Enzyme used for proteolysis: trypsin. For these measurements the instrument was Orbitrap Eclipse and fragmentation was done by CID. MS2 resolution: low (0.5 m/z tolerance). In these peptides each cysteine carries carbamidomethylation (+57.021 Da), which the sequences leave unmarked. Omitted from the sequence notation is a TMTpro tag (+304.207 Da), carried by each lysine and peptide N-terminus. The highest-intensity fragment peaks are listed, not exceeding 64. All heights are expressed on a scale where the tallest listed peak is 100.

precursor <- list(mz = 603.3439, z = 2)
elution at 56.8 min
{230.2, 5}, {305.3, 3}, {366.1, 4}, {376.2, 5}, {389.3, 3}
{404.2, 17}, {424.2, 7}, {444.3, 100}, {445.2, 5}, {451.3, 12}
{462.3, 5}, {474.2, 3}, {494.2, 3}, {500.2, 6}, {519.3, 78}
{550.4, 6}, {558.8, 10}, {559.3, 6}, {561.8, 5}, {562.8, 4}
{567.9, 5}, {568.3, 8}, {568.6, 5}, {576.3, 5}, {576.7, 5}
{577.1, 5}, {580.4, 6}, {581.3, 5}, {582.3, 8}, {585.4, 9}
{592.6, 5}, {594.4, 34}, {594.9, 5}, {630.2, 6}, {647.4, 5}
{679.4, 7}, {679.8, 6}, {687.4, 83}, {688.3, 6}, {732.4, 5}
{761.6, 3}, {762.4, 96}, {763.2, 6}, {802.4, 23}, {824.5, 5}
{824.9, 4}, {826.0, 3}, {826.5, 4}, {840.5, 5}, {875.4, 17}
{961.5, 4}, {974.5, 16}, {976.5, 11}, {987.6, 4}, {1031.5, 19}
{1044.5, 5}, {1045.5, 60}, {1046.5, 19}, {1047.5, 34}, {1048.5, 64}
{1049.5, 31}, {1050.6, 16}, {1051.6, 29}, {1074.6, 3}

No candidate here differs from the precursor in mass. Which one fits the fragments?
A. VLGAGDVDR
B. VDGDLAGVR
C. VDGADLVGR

The answer is C. b and y ions matched to peaks: 4 for A, 8 for B and 13 for C.

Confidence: 99%
Ion assignments: 376.2 -> a1, 404.2 -> b1, 444.3 -> y4, 445.2 -> y4 isotope, 519.3 -> b2, 559.3 -> y5, 576.3 -> b3, 594.4 -> precursor-H2O^2, 647.4 -> b4, 687.4 -> y7, 688.3 -> y7 isotope, 762.4 -> b5, 763.2 -> b5 isotope, 802.4 -> y8, 875.4 -> b6, 974.5 -> b7, 1031.5 -> b8